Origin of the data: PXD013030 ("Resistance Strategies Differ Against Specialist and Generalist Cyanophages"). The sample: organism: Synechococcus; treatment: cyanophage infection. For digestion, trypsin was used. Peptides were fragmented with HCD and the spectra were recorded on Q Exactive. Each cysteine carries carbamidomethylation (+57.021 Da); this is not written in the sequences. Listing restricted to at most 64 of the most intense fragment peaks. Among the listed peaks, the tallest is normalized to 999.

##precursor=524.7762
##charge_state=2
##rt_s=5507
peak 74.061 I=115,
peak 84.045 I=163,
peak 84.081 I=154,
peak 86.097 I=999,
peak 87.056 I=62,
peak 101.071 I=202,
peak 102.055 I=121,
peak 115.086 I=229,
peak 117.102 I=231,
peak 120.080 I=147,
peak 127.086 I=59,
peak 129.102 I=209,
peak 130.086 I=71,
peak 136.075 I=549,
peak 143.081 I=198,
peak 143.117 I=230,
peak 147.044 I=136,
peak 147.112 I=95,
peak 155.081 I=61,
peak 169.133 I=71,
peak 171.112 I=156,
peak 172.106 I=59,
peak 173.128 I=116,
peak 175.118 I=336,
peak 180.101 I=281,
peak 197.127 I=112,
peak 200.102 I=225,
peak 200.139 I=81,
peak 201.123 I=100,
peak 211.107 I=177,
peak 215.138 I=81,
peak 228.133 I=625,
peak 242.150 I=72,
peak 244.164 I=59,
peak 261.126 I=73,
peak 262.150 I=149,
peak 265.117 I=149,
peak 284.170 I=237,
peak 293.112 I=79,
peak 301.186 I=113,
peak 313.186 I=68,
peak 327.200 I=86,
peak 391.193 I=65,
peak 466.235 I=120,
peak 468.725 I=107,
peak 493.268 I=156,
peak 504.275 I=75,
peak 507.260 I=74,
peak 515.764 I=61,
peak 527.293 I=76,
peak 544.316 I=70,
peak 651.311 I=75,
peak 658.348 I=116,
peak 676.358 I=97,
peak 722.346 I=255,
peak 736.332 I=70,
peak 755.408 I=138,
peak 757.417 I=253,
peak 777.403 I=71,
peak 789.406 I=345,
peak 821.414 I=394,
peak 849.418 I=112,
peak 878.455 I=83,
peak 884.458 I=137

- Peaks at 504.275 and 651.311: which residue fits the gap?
  The separation is 147.036, consistent with methionine (M) with oxidation at residue mass 147.035.

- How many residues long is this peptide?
  Peptide length = 9 residues.

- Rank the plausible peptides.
  VQVAM(+15.99)LSER (confidence 99%)

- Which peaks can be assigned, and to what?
  84.05 (imm. E-H2O), 86.10 (imm. L/I), 101.07 (imm. Q), 102.06 (imm. E), 175.12 (y1+), 200.14 (a2+), 211.11 (b2-NH3+), 228.13 (b2+), 327.20 (b3+), 391.19 (y3+), 466.24 (y8-H2O++), 504.28 (y4+), 515.76 (precursor-H2O++), 651.31 (y5+), 658.35 (b6+), 722.35 (y6+), 757.42 (y7-CH4SO+), 821.41 (y7+)

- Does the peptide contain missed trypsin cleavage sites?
  No, none.

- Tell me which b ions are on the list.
  b2, b3 and b6.

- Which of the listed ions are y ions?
  y1, y3, y4, y5, y6 and y7.

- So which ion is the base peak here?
  m/z 86.097 is labelled imm. L/I, which refers to the immonium ion of leucine or isoleucine.